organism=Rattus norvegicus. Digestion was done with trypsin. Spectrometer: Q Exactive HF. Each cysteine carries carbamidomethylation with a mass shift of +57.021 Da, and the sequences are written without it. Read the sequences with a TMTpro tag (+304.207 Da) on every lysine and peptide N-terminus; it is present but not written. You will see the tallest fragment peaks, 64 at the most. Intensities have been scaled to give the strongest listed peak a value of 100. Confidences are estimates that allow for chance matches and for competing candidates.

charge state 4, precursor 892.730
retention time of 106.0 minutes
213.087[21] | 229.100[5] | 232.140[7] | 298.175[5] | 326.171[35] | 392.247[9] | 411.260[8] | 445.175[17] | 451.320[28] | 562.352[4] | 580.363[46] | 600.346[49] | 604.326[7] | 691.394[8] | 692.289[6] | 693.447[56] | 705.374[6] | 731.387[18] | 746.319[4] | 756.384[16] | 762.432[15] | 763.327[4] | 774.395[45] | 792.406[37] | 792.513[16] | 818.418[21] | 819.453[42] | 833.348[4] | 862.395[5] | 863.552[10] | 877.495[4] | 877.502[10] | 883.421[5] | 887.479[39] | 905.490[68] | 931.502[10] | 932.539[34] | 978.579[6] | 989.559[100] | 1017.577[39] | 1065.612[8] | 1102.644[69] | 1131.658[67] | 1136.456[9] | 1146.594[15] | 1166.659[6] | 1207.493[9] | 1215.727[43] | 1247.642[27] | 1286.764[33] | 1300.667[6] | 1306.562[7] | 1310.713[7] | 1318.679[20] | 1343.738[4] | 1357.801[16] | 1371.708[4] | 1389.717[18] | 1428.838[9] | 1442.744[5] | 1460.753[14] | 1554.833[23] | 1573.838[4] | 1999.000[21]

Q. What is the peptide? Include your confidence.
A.
1. SPDTSLLLPDLLPMTDPFGSTSDAVIEK (confidence 0.99)

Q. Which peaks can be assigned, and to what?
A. 326.171 is internal LPD, 392.247 is b1, 445.175 is internal PMTD, 451.320 is y1, 562.352 is y2-H2O, 580.363 is y2, 604.326 is b3, 693.447 is y3, 705.374 is b4, 774.395 is b5-H2O, 792.406 is b5, 792.513 is y4, 863.552 is y5, 877.495 is a6, 887.479 is b6-H2O, 905.490 is b6, 978.579 is y6, 1065.612 is y7, 1131.658 is b8, 1166.659 is y8, 1310.713 is y10, 1343.738 is b10, 1554.833 is y12, 1999.000 is y16
Further peaks fit a co-eluting peptide: DLSAAGIGLLAAATQSLSMPASLGR, charge 3, m/z 892.50; its peaks: 232.140 is y2, 600.346 is y6, 691.394 is b4, 731.387 is y7, 762.432 is b5, 818.418 is y8, 819.453 is b6, 931.502 is y9, 932.539 is b7, 989.559 is b8, 1102.644 is b9, 1146.594 is y11, 1215.727 is b10, 1247.642 is y12, 1286.764 is b11, 1318.679 is y13, 1357.801 is b12, 1389.717 is y14, 1428.838 is b13, 1460.753 is y15, 1573.838 is y16